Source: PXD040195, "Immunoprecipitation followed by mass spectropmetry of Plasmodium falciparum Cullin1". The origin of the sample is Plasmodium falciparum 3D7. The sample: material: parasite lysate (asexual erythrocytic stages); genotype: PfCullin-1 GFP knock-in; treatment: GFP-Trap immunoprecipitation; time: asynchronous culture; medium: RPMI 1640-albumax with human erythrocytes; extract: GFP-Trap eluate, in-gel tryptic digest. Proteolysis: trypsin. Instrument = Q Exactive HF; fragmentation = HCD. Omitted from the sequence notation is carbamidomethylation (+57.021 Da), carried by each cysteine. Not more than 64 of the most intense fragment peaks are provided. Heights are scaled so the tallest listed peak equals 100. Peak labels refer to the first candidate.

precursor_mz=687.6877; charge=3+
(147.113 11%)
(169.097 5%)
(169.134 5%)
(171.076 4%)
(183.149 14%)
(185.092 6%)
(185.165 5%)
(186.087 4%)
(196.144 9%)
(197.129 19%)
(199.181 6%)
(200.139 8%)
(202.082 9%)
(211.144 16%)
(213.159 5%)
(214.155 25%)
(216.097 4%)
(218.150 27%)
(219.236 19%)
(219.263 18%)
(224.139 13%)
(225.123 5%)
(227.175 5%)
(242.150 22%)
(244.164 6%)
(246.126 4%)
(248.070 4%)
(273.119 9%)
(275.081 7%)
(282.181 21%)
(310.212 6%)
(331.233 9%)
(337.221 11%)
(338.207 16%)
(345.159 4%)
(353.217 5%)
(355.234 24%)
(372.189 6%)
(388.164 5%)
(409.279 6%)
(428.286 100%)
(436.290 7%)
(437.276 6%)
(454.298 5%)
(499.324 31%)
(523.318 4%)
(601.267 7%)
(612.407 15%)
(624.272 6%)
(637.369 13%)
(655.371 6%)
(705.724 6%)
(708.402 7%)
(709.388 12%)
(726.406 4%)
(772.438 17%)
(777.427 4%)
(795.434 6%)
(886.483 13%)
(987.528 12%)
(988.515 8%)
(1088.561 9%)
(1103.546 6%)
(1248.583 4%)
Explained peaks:
y1+	147.113
internal AP	169.097
internal PL-CO	183.149
internal IV-CO	185.165
internal NA	186.087
internal LI-CO	199.181
y2-H2O+	200.139
internal SN	202.082
internal PL	211.144
internal IV	213.159
a2+	214.155
internal TN	216.097
y2+	218.150
b2-H2O+	224.139
b2-NH3+	225.123
internal LI	227.175
b2+	242.150
internal SC	248.070
internal SNA	273.119
internal NC	275.081
internal LAP	282.181
y3+	331.233
b3-H2O+	337.221
b3-NH3+	338.207
internal CLA	345.159
internal APLA	353.217
b3+	355.234
internal VSNA	372.189
internal NCL	388.164
y4+	428.286
b4-H2O+	436.290
b4-NH3+	437.276
b4+	454.298
y5+	499.324
b5-H2O+	523.318
y6+	612.407
b6-H2O+	637.369
b6+	655.371
b7-H2O+	708.402
b7-NH3+	709.388
b7+	726.406
y7+	772.438
b8-H2O+	795.434
y8+	886.483
y9+	987.528
y10+	1088.561
What it could be:
1. QLIVSNASCTTNCLAPLAK, probability 99%
Formula: C86H149N25O29S2
Monoisotopic mass: 2060.0394 Da
Error: +0.9 ppm
Neutral mass: 2060.041 Da
Residues whose order the peaks leave open: Q1-L2, S5-N6, S8-C9